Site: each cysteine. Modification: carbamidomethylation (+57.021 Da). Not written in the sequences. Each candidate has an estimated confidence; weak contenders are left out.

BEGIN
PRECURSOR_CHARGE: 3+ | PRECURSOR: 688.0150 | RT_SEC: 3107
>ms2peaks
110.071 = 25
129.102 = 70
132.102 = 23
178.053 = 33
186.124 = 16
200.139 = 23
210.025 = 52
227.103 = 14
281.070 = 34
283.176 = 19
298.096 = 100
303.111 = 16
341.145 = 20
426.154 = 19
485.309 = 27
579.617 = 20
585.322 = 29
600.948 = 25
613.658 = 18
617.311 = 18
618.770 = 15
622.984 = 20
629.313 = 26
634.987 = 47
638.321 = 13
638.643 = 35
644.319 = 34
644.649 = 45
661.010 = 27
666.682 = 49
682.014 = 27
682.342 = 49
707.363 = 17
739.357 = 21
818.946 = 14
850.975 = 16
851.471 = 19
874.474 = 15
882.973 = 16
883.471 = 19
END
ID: CHQM[Oxidation]GVVHRDLKPENLL
P(correct): 0.90
Calculated mass: 2061.0248 Da
Precursor mass error: -0.8 ppm
Explained intensity: 41%
Backbone bonds with an ion: 5 of 16
Observed mass: 2061.023 Da
Termini: one end was not made by the enzyme
Residues whose order the peaks leave open: C1-H2, M4-D10, L11-K12, P13-L16
Fragment ions:
110.071 imm(H)
132.102 y1
298.096 b2
341.145 internal PEN
426.154 b3
585.322 y5
618.770 b10 2+
666.682 parent-CH4SO 3+
682.014 parent-H2O 3+
682.342 parent-NH3 3+
739.357 b12 2+
818.946 y14 2+
850.975 y15-CH4SO 2+
851.471 y15-CH4SO 2+ M+1
882.973 y15 2+
883.471 y15 2+ M+1

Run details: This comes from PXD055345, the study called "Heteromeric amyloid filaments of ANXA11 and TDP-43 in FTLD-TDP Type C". The sample was sourced from Homo sapiens. Sample conditions: material: prefrontal cortex, sarkosyl-insoluble filament extract; clinical group: FTLD-TDP type C; extract: sarkosyl-insoluble, chymotrypsin digest; fraction: 3. For digestion, chymotrypsin was used. Mass spectrometer: Q Exactive Plus. Fragmentation method: HCD.